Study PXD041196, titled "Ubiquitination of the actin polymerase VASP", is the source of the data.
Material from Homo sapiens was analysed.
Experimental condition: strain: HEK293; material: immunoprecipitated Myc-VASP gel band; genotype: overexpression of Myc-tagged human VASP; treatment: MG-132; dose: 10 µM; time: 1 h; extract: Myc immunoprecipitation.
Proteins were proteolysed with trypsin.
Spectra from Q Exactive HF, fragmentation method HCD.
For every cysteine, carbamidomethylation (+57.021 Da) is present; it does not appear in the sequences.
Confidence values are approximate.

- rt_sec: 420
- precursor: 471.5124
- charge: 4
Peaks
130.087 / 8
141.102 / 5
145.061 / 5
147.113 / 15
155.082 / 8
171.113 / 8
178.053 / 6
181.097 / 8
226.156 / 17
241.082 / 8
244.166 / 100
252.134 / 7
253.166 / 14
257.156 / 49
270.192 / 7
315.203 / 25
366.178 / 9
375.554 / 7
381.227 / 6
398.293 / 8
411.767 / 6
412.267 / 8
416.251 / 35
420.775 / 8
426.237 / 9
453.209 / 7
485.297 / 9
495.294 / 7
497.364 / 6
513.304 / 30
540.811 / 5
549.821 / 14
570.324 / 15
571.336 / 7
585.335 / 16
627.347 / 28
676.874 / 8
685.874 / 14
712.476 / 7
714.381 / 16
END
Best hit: LRKVSKQEEASGGPTAPK
Chance of being right: 0.99
Alternative assignments: -
Elemental formula: C80H139N25O27
Theoretical neutral mass: 1882.0272 Da
Precursor error: -3.6 ppm
Explained intensity: 81%
Bond coverage: 13 of 17
Measured neutral mass: 1882.020 Da
Residues whose order the peaks leave open: L1-R2, V4-Q7
Peak labels:
mz,ion
244.166,y2
257.156,y5^2
416.251,y4
513.304,y5
627.347,y7
315.203,y3
226.156,y2-H2O
714.381,y8
585.335,b10^2
147.113,y1
570.324,y6
253.166,b2-NH3
549.821,b9^2
685.874,b13^2
485.297,b8^2
398.293,b3
420.775,b7^2
155.082,internal GP
676.874,b13-H2O^2
130.087,y1-NH3
270.192,b2
495.294,y5-H2O
411.767,b7-H2O^2
145.061,internal SG
540.811,b9-H2O^2